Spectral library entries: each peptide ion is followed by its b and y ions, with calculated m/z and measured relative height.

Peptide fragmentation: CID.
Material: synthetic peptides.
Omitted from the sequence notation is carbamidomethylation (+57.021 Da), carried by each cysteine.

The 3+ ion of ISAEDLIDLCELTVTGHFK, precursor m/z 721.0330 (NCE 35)
<peaks>
201.123 ... 1 = b2
216.124 ... 1 = y3 2+
272.160 ... 1 = b3
294.181 ... 1 = y2
295.158 ... 1 = y5 2+
395.216 ... 1 = y7 2+
401.203 ... 2 = b4
431.240 ... 1 = y3
451.758 ... 1 = y8 2+
488.262 ... 2 = y4
516.230 ... 3 = b5
516.280 ... 3 = y9 2+
589.309 ... 4 = y5
596.295 ... 2 = y10 2+
629.314 ... 9 = b6
652.837 ... 3 = y11 2+
688.378 ... 4 = y6
710.350 ... 13 = y12 2+
742.398 ... 2 = b7
766.893 ... 24 = y13 2+
789.425 ... 3 = y7
823.435 ... 12 = y14 2+
857.425 ... 2 = b8
880.948 ... 35 = y15 2+
902.509 ... 2 = y8
934.459 ... 1 = b17 2+
945.469 ... 32 = y16 2+
970.509 ... 1 = b9
980.988 ... 100 = y17 2+
1007.993 ... 1 = b18 2+
1024.504 ... 62 = y18 2+
1031.552 ... 1 = y9
1130.540 ... 1 = b10
1191.583 ... 1 = y10
1259.582 ... 1 = b11
1304.667 ... 1 = y11
1372.667 ... 1 = b12
1419.694 ... 1 = y12
1473.714 ... 1 = b13
1532.778 ... 1 = y13
1572.783 ... 1 = b14
</peaks>

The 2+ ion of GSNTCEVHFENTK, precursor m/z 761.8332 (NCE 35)
<peaks>
248.160 ... 4 = y2
259.104 ... 1 = b3
360.151 ... 6 = b4
362.203 ... 21 = y3
388.190 ... 1 = y6 2+
443.180 ... 2 = b8 2+
491.246 ... 31 = y4
502.246 ... 5 = y8 2+
520.182 ... 5 = b5
581.235 ... 1 = b10 2+
582.261 ... 11 = y9 2+
632.785 ... 53 = y10 2+
638.257 ... 92 = b11 2+
638.314 ... 92 = y5
649.225 ... 4 = b6
688.780 ... 7 = b12 2+
689.806 ... 41 = y11 2+
733.322 ... 11 = y12 2+
748.293 ... 12 = b7
775.373 ... 100 = y6
874.442 ... 49 = y7
885.352 ... 62 = b8
1003.484 ... 35 = y8
1032.420 ... 40 = b9
1161.463 ... 38 = b10
1163.515 ... 33 = y9
1264.563 ... 14 = y10
1275.506 ... 15 = b11
1376.554 ... 11 = b12
1378.606 ... 1 = y11
</peaks>

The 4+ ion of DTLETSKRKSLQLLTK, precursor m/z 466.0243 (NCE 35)
<peaks>
147.113 ... 15 = y1
181.126 ... 2 = y3 2+
217.082 ... 49 = b2
237.668 ... 2 = y4 2+
248.160 ... 11 = y2
311.166 ... 2 = b8 3+
330.166 ... 10 = b3
358.239 ... 100 = y6 2+
361.245 ... 11 = y3
362.905 ... 3 = y9 3+
382.875 ... 1 = b10 3+
388.195 ... 49 = b7 2+
401.755 ... 8 = y7 2+
420.570 ... 6 = b11 3+
434.614 ... 8 = y11 3+
459.209 ... 3 = b4
466.246 ... 1 = b8 2+
474.329 ... 12 = y4
500.951 ... 8 = b13 3+
530.293 ... 17 = b9 2+
543.853 ... 17 = y9 2+
560.256 ... 35 = b5
572.328 ... 26 = b15 3+
582.688 ... 52 = y15 3+
602.387 ... 11 = y5
630.351 ... 9 = b11 2+
647.288 ... 36 = b6
651.417 ... 5 = y11 2+
694.381 ... 8 = b12 2+
715.471 ... 3 = y6
750.923 ... 10 = b13 2+
766.462 ... 8 = y13 2+
775.383 ... 8 = b7
802.503 ... 12 = y7
807.465 ... 5 = b14 2+
873.528 ... 1 = y15 2+
930.598 ... 1 = y8
931.484 ... 1 = b8
1086.699 ... 1 = y9
</peaks>